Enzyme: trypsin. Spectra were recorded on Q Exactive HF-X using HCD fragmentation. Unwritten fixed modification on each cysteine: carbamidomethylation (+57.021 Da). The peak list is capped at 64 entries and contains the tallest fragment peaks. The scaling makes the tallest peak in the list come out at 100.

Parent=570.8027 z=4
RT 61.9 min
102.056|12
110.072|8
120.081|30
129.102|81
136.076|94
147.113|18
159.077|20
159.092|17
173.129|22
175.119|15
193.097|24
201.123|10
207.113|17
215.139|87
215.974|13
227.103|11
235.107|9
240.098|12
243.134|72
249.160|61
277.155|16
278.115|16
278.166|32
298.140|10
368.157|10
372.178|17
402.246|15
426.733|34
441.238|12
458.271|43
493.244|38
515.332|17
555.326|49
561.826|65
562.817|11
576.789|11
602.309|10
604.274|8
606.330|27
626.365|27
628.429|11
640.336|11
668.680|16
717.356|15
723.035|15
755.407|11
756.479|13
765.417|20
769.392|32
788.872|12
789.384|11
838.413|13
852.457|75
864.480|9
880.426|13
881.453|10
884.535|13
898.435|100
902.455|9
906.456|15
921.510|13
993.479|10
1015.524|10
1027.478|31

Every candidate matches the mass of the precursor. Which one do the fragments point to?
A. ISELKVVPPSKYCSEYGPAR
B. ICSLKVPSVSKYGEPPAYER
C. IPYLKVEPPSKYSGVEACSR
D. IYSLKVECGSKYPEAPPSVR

(D)
In terms of matched b and y ions, the counts are 3 for A, 2 for B, 3 for C and 15 for D.

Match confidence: 90%
Annotation:
m/z 102.056: immonium E
m/z 136.076: immonium Y
m/z 175.119: y(1)
m/z 249.160: a(2)
m/z 277.155: b(2)
m/z 278.166: y(5)++
m/z 298.140: PEA internal
m/z 426.733: y(8)++
m/z 458.271: y(4)
m/z 555.326: y(5)
m/z 626.365: y(6)
m/z 668.680: y(18)+++
m/z 723.035: y(19)+++
m/z 755.407: y(7)
m/z 788.872: y(14)++
m/z 838.413: y(15)++
m/z 852.457: y(8)
m/z 902.455: y(16)++
m/z 1015.524: y(9)
Probable co-eluting peptide: QQQQLLNLR (2+, m/z 570.83): y(3) 402.246, y(4) 515.332, y(6) 756.479, y(7) 884.535